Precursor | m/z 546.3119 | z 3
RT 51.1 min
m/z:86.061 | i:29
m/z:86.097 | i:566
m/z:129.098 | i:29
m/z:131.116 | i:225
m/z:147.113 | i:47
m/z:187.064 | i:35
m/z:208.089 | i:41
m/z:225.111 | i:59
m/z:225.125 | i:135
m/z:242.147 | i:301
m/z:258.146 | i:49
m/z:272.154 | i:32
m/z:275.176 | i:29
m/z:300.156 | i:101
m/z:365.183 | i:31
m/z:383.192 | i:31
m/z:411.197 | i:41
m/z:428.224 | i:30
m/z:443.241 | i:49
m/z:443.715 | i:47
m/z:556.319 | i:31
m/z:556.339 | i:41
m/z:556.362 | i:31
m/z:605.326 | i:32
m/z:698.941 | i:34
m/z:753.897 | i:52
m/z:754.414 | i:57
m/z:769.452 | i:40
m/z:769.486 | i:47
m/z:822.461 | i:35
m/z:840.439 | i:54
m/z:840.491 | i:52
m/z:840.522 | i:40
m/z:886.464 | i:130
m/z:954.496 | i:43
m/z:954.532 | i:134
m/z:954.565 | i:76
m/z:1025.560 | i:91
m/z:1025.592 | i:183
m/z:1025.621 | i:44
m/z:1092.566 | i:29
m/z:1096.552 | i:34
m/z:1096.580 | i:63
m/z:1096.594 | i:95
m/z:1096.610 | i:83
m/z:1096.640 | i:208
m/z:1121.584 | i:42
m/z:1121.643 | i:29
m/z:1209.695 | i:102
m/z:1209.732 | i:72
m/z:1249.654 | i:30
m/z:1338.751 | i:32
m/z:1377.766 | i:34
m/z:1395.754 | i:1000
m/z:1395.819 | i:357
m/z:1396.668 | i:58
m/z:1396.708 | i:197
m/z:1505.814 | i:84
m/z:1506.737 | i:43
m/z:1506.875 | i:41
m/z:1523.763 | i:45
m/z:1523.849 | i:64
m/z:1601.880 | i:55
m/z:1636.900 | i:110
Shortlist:
- LQGEIAANAGRPAIQK, 99%
Modified residues: none; Calculated mass: 1635.9057 Da; Bond coverage: 13 of 15; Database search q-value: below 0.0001; Taxon: Limosilactobacillus reuteri; Residues whose order the peaks leave open: G10-R11, P12-A13
Interpreted peaks:
m/z:86.061 | i:29 | label:?
m/z:86.097 | i:566 | label:immonium L/I
m/z:129.098 | i:29 | label:y1-H2O
m/z:131.116 | i:225 | label:?
m/z:147.113 | i:47 | label:y1
m/z:187.064 | i:35 | label:?
m/z:208.089 | i:41 | label:?
m/z:225.111 | i:59 | label:?
m/z:225.125 | i:135 | label:b2-NH3
m/z:242.147 | i:301 | label:b2
m/z:258.146 | i:49 | label:y2-NH3
m/z:272.154 | i:32 | label:?
m/z:275.176 | i:29 | label:y2
m/z:300.156 | i:101 | label:internal GEI
m/z:365.183 | i:31 | label:?
m/z:383.192 | i:31 | label:?
m/z:411.197 | i:41 | label:b4-NH3
m/z:428.224 | i:30 | label:b4
m/z:443.241 | i:49 | label:?
m/z:443.715 | i:47 | label:?
m/z:556.319 | i:31 | label:?
m/z:556.339 | i:41 | label:y5
m/z:556.362 | i:31 | label:?
m/z:605.326 | i:32 | label:?
m/z:698.941 | i:34 | label:?
m/z:753.897 | i:52 | label:y15-NH3²⁺
m/z:754.414 | i:57 | label:?
m/z:769.452 | i:40 | label:y7
m/z:769.486 | i:47 | label:?
m/z:822.461 | i:35 | label:?
m/z:840.439 | i:54 | label:?
m/z:840.491 | i:52 | label:y8
m/z:840.522 | i:40 | label:?
m/z:886.464 | i:130 | label:?
m/z:954.496 | i:43 | label:?
m/z:954.532 | i:134 | label:y9
m/z:954.565 | i:76 | label:?
m/z:1025.560 | i:91 | label:?
m/z:1025.592 | i:183 | label:y10
m/z:1025.621 | i:44 | label:?
m/z:1092.566 | i:29 | label:?
m/z:1096.552 | i:34 | label:?
m/z:1096.580 | i:63 | label:?
m/z:1096.594 | i:95 | label:?
m/z:1096.610 | i:83 | label:y11
m/z:1096.640 | i:208 | label:?
m/z:1121.584 | i:42 | label:?
m/z:1121.643 | i:29 | label:?
m/z:1209.695 | i:102 | label:y12
m/z:1209.732 | i:72 | label:?
m/z:1249.654 | i:30 | label:b13
m/z:1338.751 | i:32 | label:y13
m/z:1377.766 | i:34 | label:y14-H2O
m/z:1395.754 | i:1000 | label:y14
m/z:1395.819 | i:357 | label:?
m/z:1396.668 | i:58 | label:?
m/z:1396.708 | i:197 | label:?
m/z:1505.814 | i:84 | label:y15-H2O
m/z:1506.737 | i:43 | label:y15-NH3
m/z:1506.875 | i:41 | label:?
m/z:1523.763 | i:45 | label:?
m/z:1523.849 | i:64 | label:y15
m/z:1601.880 | i:55 | label:?
m/z:1636.900 | i:110 | label:p

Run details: Recorded for this sample: organism: Lactobacillus reuteri; strain: ATCC 23272; material: cell pellet; time: 60 h growth; medium: MRS broth, anaerobic. Peptides were generated by digestion with trypsin. For these measurements the instrument was TripleTOF 5600.